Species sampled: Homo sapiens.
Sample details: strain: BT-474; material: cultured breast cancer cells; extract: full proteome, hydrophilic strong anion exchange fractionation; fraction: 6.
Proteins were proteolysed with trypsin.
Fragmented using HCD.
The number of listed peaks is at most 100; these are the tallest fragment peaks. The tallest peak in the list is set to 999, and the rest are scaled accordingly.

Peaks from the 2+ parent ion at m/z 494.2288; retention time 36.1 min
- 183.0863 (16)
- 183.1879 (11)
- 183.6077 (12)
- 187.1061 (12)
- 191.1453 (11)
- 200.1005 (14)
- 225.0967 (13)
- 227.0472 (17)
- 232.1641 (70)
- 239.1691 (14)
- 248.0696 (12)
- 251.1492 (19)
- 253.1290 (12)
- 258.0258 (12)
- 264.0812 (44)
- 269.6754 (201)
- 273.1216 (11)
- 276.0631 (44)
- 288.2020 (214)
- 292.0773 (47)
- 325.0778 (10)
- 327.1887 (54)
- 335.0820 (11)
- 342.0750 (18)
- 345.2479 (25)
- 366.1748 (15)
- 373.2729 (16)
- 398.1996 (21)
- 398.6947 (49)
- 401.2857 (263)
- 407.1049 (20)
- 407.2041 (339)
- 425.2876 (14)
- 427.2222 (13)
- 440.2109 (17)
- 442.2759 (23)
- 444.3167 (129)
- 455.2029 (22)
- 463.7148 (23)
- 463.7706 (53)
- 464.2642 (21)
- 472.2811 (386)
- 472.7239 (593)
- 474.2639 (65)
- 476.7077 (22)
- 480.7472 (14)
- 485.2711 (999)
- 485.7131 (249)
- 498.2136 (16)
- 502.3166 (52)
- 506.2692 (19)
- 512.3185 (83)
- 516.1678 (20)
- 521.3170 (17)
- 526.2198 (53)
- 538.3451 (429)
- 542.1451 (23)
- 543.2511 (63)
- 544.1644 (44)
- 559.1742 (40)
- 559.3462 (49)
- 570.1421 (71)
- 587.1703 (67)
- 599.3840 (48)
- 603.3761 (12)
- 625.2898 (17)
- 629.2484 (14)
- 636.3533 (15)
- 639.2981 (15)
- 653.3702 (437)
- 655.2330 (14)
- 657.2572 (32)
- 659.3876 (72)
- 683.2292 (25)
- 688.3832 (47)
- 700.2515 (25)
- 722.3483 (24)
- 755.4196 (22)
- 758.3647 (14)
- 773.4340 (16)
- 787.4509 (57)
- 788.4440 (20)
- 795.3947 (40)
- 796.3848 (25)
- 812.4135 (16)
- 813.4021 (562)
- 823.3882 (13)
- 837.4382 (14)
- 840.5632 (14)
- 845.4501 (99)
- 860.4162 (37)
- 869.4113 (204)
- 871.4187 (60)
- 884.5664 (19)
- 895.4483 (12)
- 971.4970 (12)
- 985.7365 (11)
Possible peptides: {"[Carbamyl]-MC[Carbamidomethyl]DHLIR": "98%"}
PTMs: carbamylation on the N-terminus and carbamidomethylation on C2
Elemental formula: C39H66N14O12S2
Bond coverage: 5 of 6
Order not shown by the fragments: I6-R7
Peak annotations: int. C[Carbamidomethyl]D-CO 248.0696; int. HL 251.1492; y(4)^2 269.6754; int. C[Carbamidomethyl]D 276.0631; y(2) 288.2020; y(5)^2 327.1887; b(2) 335.0820; int. DHL 366.1748; y(6)-H2O^2 398.1996; y(6)-NH3^2 398.6947; y(3) 401.2857; y(6)^2 407.2041; p-NH3^2 485.7131; y(4)-NH3 521.3170; y(4) 538.3451; a(4) 559.1742; b(4) 587.1703; y(5) 653.3702; b(5) 700.2515; y(6)-H2O 795.3947; y(6) 813.4021